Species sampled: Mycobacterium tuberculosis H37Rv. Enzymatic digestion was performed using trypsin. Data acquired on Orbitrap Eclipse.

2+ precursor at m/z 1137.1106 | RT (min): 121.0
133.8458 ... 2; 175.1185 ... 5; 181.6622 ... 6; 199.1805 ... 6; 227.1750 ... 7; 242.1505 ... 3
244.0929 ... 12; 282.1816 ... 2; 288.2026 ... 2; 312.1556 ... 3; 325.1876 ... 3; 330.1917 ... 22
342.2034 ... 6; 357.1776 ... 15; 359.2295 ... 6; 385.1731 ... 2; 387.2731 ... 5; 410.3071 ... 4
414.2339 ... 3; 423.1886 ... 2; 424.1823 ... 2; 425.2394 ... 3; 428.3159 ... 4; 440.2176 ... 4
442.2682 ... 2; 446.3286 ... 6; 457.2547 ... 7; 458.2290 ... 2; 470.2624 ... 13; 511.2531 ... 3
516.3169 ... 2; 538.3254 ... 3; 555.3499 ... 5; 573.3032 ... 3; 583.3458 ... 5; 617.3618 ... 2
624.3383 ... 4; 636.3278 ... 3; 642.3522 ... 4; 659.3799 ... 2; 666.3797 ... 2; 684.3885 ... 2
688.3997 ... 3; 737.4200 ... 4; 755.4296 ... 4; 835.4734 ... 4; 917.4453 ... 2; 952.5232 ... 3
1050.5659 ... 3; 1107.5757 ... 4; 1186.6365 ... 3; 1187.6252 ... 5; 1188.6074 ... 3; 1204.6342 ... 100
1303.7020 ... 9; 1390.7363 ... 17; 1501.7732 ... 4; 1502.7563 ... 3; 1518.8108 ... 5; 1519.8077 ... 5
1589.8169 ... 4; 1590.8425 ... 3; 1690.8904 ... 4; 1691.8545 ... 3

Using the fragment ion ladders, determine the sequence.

Since the precursor at m/z 1137.1106 has charge 2+, its neutral mass is 2272.207 Da.

y series read C-terminus first; origin at water plus a proton (19.018):
y1 175.1185: +156.1007 = R
y2 288.2026: +113.0841 = L/I
y3 387.2731: +99.0705 = V
y4 516.3169: +129.0438 = E
y5 617.3618: +101.0449 = T
y6 688.3997: +71.0379 = A
y7 835.4734: +147.0737 = F
y9 1050.5659: +215.0925 = perhaps N + T, or Q + S (order unknown)
y10 1107.5757: +57.0098 = G
y11 1204.6342: +97.0585 = P
y12 1303.7020: +99.0678 = V
y13 1390.7363: +87.0343 = S
y14 1518.8108: +128.0745 = Q
y16 1690.8904: +172.0796 = perhaps A + T (order unknown)
Step from the final y ion to the whole peptide (MH+): 582.32 = a gap of unknown composition

Stepping through the b ions from the N-terminus, beginning from a proton (1.007):
b2 227.1750: +226.1677 = tentatively L/I + L/I
b3 342.2034: +115.0284 = D
b4 470.2624: +128.0590 = Q
b5 583.3458: +113.0834 = L/I
b6 684.3885: +101.0427 = T
b7 755.4296: +71.0411 = A

Putting the steps together: [gap 226.1677]DQLTAQSVPG[gap 215.0925]FATEVLR. This is not a full sequence. Each L may be isoleucine.

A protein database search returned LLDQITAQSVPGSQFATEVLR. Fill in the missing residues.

226.1677: LL, 226.168 by calculation
215.0925: SQ, 215.091 by calculation
Whole peptide: calculated 2272.206 Da, measured 2272.207.

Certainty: 99%
Fragment matches:
* 175.12 = y1 +R
* 288.20 = y2 +L
* 387.27 = y3 +V
* 516.32 = y4 +E
* 617.36 = y5 +T
* 688.40 = y6 +A
* 835.47 = y7 +F
* 1050.57 = y9 +SQ
* 1107.58 = y10 +G
* 1204.63 = y11 +P
* 1303.70 = y12 +V
* 1390.74 = y13 +S
* 1518.81 = y14 +Q
* 1589.82 = y15 +A
* 1690.89 = y16 +T
* 227.18 = b2 +LL
* 342.20 = b3 +D
* 470.26 = b4 +Q
* 583.35 = b5 +I
* 684.39 = b6 +T
* 755.43 = b7 +A
* 1186.64 = y11-H2O
* 1187.63 = y11-NH3
* 1501.77 = y14-NH3
* 666.38 = b6-H2O
* 737.42 = b7-H2O
* 952.52 = b9-H2O
* 199.18 = a2
* 442.27 = a4
* 555.35 = a5
* 242.15 = int. QI
* 244.09 = int. DQ
* 357.18 = int. LDQ
* 414.23 = int. QITA
* 1519.81 = y14 isotope